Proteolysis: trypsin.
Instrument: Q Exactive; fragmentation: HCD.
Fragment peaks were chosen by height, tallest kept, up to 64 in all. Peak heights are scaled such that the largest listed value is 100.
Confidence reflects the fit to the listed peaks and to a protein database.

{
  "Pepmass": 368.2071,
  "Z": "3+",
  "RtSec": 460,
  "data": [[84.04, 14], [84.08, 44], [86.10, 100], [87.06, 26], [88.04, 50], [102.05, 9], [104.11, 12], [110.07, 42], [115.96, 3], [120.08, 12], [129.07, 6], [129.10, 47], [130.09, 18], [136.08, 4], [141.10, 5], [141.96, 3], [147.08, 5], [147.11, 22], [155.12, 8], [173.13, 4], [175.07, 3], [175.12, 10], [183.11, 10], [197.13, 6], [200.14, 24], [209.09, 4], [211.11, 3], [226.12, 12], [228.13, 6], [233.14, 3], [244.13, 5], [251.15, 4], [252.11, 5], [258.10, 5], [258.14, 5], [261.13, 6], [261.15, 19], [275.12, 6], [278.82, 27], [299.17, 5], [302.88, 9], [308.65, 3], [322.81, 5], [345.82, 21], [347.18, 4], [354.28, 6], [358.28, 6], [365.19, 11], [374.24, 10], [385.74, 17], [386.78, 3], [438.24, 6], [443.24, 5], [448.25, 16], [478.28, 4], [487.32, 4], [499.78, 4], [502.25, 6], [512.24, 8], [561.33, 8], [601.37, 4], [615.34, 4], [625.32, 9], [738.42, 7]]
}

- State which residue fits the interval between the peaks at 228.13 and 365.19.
  The residue mass of histidine (H) is 137.06, which matches the gap of 137.06.

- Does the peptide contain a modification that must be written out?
  Nope.

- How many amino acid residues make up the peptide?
  9 residues.

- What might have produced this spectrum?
  NLHHNLLNK (0.99)

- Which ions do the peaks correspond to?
  86.10 [Imm-L/I] | 129.10 [y1-H2O] | 84.08 [Imm-K-NH3] | 110.07 [Imm-H] | 87.06 [a1] | 200.14 [a2] | 147.11 [y1] | 261.15 [y2] | 130.09 [y1-NH3] | 365.19 [b3] | 374.24 [y3] | 738.42 [y6] | 228.13 [b2] | 502.25 [b4] | 438.24 [y7++] | 275.12 [internal HH] | 244.13 [y2-NH3] | 252.11 [internal HN] | 251.15 [internal LH] | 601.37 [y5] | 478.28 [internal HNLL] | 487.32 [y4] | 347.18 [b3-H2O] | 211.11 [b2-NH3] | 308.65 [b5++]

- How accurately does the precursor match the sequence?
  The calculated m/z equals 368.2087; accordingly, the error equals -4.4 ppm.